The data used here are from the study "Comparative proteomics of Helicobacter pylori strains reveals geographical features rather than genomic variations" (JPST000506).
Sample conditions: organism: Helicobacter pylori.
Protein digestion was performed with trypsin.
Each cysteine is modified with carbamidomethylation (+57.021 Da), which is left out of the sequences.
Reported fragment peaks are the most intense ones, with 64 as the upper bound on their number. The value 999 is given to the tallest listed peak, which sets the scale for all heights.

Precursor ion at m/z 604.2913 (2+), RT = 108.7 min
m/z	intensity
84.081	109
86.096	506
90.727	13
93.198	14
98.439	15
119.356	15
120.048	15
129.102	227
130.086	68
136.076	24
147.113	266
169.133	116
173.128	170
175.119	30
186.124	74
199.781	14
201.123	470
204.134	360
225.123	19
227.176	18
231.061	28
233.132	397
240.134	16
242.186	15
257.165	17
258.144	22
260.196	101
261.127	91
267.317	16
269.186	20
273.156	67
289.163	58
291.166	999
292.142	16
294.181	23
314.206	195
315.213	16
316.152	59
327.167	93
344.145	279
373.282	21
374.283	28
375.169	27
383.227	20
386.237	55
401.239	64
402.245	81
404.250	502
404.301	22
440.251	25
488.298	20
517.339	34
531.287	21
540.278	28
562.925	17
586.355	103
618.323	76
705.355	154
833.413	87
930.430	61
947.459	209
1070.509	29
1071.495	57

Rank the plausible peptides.
- M(+15.99)INQSSELNR (99%)

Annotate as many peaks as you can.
{"imm. L/I": 86.096, "a1": 120.048, "y1": 175.119, "a2": 233.132, "b2": 261.127, "y2": 289.163, "b3": 375.169, "y3": 402.245, "y4": 531.287, "y5": 618.323, "y6": 705.355, "y7": 833.413, "y8-NH3": 930.430, "y8": 947.459}

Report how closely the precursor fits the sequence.
The error is +1.5 ppm, given a calculated m/z of 604.2904.

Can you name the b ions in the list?
b2 and b3.